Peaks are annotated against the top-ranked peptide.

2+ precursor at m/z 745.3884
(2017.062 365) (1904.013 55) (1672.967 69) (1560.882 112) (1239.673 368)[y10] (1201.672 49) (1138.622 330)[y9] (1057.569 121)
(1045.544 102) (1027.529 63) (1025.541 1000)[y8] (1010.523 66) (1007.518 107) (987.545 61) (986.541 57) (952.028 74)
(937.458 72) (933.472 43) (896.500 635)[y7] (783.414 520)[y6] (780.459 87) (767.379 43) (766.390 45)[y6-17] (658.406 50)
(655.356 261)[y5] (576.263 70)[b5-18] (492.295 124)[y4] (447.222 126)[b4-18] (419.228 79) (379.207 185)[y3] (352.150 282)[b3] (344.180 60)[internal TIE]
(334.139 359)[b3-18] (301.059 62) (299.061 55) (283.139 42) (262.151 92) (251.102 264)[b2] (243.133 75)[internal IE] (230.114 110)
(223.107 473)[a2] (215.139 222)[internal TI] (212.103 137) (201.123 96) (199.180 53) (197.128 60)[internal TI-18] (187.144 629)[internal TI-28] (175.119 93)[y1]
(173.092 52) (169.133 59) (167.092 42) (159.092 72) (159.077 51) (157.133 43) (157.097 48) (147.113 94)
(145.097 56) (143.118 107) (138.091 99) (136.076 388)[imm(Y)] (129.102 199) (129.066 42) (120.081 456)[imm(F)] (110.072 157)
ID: SYTIEIQYIGFR - confident
Mods: none
Molecular formula: C70H104N16O20
Monoisotopic mass: 1488.7613 Da
Precursor error: +0.6 ppm
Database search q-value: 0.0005
Observed mass: 1488.762 Da

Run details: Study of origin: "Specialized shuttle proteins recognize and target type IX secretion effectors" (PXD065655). Source species: Flavobacterium johnsoniae. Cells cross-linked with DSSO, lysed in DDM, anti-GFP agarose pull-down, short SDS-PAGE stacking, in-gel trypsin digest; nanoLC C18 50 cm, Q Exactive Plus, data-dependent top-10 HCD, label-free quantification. Recorded for this sample: strain: CJ1827 (streptomycin-resistant derivative of ATCC 17061); material: cell lysate; medium: Casitone Yeast Extract (CYE); extract: anti-GFP co-immunoprecipitation after DSSO cross-linking. Protease for the digest: trypsin. The mass spectrometer used for acquisition was Q Exactive Plus. Fragment m/z values are singly charged equivalents where a charge could be assigned, and as recorded otherwise.